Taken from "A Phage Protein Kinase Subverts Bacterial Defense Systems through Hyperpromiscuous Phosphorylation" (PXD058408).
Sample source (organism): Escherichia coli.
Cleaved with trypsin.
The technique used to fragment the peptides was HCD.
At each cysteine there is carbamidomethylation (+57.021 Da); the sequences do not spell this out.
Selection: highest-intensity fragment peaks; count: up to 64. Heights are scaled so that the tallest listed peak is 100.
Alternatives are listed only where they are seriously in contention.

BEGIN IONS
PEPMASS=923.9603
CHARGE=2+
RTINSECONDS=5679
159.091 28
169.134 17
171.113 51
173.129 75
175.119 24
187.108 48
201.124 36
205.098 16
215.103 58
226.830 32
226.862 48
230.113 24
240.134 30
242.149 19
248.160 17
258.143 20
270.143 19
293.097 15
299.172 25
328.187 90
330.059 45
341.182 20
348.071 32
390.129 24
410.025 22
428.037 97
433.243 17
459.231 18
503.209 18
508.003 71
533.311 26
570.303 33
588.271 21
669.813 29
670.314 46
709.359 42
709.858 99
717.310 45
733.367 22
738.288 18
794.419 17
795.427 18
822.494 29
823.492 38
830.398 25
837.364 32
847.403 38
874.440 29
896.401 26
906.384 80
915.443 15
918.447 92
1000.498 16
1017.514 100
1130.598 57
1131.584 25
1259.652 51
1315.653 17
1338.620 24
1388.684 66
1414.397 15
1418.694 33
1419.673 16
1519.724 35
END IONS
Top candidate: DVLMEEIVANYHANTK
Assignment confidence: confident
Formula: C80H127N21O27S | Theoretical neutral mass: 1845.8931 Da | Intensity explained: 37% | Bonds covered: 12 of 15 | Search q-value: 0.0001 | Protein: Phosphate acetyltransferase (pta, P0A9M8) | Residues: 85-100
Ions assigned: 248.160 [y2] | 433.243 [y4] | 570.303 [y5] | 733.367 [y6] | 847.403 [y7] | 918.447 [y8] | 1017.514 [y9] | 1130.598 [y10] | 1259.652 [y11] | 1388.684 [y12] | 1519.724 [y13] | 215.103 [b2] | 328.187 [b3] | 459.231 [b4] | 588.271 [b5] | 717.310 [b6] | 830.398 [b7] | 1000.498 [b9] | 187.108 [a2] | 915.443 [parent-17(2+)]